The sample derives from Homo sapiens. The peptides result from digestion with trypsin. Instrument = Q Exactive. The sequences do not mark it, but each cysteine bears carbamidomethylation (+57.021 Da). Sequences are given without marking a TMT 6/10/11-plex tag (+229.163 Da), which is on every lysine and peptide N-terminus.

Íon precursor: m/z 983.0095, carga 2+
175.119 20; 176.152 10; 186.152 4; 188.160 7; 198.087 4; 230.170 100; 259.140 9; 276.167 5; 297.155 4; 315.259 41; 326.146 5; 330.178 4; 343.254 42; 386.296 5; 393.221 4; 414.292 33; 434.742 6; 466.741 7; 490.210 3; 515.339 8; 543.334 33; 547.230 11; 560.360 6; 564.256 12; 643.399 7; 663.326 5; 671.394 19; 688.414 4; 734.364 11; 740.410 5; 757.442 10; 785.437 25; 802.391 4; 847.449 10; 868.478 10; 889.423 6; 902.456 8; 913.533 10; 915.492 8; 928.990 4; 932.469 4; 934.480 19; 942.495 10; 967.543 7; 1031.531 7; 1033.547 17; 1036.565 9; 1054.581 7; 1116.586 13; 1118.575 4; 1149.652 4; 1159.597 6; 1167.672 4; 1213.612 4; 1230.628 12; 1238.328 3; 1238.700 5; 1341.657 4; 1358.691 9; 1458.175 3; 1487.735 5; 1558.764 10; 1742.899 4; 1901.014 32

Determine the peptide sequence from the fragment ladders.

With a charge of 2+, the precursor at m/z 983.0095 amounts to 1964.004 Da as a neutral molecule.

In the y series, reading runs from the C-terminus and begins at water plus a proton (19.018):
y1 175.119: +156.101 = R
y2 276.167: +101.048 = T
y? 564.256: +288.089 = possibly C(+57.02) + Q
y? 663.326: +99.070 = V
y? 734.364: +71.038 = A
y? 847.449: +113.085 = L/I
y? 934.480: +87.031 = S
y? 1033.547: +99.067 = V
Subtracting the last y ion from MH+: 931.46 = an unassigned stretch

b series, N-terminal end first, starting from the mass of a proton (1.007):
b1 343.254: +342.247 = L/I with the terminal +229.16
b2 414.292: +71.038 = A
b3 543.334: +129.042 = E
b4 671.394: +128.060 = Q
b5 785.437: +114.043 = N
b6 932.469: +147.032 = M(+15.99)
b7 1031.531: +99.062 = V
b8 1118.575: +87.044 = S

Combined: LAEQNM(+15.99)VSLAV<288.089>TR. These steps give only the mass of each gap. L = Leu or Ile.

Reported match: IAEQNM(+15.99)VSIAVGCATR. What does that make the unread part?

GC(+57.02)A weighs 288.089, for the gap of 288.089.
The whole peptide comes to 1964.002 Da, against 1964.004 measured.

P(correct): 99%
Interpreted peaks: intact tag 230.17, b1 343.25, a1 315.26, b2 414.29, b3 543.33, b5 785.44, y1 175.12, y9 934.48, b4 671.39, y10 1033.55, y11-CH4SO 1116.59, y5 564.26, y12-CH4SO 1230.63, y7 734.36, y5-NH3 547.23, a5 757.44, y15-CH4SO 1558.76, y8 847.45, b6-CH4SO 868.48, y2-NH3 259.14, y13-CH4SO 1358.69, a3 515.34, b8-CH4SO 1054.58, b7 1031.53, a4 643.40, b7-CH4SO 967.54, y14-CH4SO 1487.74, y2 276.17, y6 663.33, b10-CH4SO 1238.70, a2 386.30, b8 1118.58, b6 932.47, y3-NH3 330.18, y4-NH3 490.21